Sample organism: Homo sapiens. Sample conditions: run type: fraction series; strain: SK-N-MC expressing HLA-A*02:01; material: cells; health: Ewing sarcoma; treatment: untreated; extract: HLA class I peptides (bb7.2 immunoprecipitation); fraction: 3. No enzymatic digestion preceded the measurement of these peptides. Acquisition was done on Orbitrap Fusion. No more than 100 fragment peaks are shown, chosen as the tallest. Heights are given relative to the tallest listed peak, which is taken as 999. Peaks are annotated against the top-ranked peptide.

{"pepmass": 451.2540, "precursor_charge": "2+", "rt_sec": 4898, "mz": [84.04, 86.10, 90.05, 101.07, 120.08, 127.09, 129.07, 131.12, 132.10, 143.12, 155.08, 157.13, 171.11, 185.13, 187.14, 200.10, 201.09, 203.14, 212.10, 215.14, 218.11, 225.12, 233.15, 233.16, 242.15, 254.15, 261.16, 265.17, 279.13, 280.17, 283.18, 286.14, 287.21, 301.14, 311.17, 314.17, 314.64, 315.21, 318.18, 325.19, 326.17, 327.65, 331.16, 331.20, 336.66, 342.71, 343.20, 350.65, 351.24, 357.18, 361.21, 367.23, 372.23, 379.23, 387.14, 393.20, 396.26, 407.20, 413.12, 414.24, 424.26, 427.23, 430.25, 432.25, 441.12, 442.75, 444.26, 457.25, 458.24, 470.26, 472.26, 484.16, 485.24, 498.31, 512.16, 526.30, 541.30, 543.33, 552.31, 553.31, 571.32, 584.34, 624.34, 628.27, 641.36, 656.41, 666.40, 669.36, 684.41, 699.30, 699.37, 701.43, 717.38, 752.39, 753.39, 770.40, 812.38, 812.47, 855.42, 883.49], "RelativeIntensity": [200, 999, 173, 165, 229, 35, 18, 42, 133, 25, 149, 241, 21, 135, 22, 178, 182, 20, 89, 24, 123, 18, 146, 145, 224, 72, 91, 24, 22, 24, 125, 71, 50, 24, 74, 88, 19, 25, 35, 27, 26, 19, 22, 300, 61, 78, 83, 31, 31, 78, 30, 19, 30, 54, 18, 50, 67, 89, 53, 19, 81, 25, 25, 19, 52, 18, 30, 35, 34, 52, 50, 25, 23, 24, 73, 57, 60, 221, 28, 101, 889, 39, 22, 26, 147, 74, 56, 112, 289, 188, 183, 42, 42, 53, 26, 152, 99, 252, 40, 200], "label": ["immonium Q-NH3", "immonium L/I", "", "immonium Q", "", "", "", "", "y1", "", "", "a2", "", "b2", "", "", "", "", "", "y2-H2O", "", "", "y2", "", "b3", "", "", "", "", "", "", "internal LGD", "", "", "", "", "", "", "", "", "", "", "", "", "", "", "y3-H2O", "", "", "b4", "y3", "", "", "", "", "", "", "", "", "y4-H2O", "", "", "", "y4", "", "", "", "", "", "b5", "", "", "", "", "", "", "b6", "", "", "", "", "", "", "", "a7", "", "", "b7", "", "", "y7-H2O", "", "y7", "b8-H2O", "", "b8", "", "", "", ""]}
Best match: ALGDLAQTL (prob. 99%)
Molecular formula: C39H68N10O14
Monoisotopic mass: 900.4916 Da
Precursor mass error: +2.0 ppm
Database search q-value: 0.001
Taxon: Homo sapiens
Neutral mass: 900.493 Da
Residues whose order the peaks leave open: A1-L2